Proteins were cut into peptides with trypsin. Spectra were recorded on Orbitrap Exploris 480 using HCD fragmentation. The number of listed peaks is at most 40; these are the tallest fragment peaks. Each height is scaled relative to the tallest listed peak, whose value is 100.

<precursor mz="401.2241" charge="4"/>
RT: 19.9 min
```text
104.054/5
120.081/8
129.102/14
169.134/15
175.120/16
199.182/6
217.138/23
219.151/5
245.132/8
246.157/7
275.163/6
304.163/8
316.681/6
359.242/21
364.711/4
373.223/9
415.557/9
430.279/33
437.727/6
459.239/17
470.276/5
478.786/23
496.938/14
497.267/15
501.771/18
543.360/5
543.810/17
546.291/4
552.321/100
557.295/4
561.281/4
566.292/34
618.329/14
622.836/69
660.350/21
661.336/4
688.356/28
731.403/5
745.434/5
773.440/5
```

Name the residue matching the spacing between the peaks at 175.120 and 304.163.
With a residue mass of 129.043, glutamate (E) matches the gap of 129.043.

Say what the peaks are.
y1 at 175.120, y2 at 304.163, y4 at 546.291, y7^2+ at 437.727, y8^2+ at 501.771, y9^2+ at 566.292, y10^2+ at 622.836, y10^3+ at 415.557, y11^2+ at 688.356, y11^3+ at 459.239, y12^3+ at 496.938, a2 at 199.182, Imm-M at 104.054, y12^3+ isotope at 497.267

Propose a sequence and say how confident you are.
ILMLEKGRDLEER
Reliability: 99%
Competing matches: none found
Likely interfering peptide: VFREQLALAR/3 at m/z 401.57, with y2 at 246.157, y3 at 359.242, y4 at 430.279, y5 at 543.360, b5 at 660.350